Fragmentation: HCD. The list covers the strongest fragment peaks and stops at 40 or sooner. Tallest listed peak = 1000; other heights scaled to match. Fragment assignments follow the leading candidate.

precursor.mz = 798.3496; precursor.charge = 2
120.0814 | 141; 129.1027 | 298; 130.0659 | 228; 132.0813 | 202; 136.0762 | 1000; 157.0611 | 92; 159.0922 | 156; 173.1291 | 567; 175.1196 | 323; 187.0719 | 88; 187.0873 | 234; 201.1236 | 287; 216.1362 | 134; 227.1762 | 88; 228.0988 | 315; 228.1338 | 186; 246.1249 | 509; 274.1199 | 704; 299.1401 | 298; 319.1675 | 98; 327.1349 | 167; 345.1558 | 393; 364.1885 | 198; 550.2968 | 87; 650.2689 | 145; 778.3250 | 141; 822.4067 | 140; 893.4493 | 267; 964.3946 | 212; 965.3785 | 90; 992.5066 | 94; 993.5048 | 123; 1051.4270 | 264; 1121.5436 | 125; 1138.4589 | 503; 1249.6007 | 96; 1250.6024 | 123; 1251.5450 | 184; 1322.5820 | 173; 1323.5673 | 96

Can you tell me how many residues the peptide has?
13 residues in total.

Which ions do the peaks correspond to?
b2 274.1199
a2 246.1249
y9 1138.4589
b3 345.1558
y1 175.1196
y8 1051.4270
y7 964.3946
y10 1251.5450
y11 1322.5820
immonium W 159.0922
y4 650.2689
y5 778.3250

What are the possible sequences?
1. SWALSSGEQWC[+57.0215]ER, 99%

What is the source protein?
von Willebrand factor (VWF, P04275), residues 190 to 202.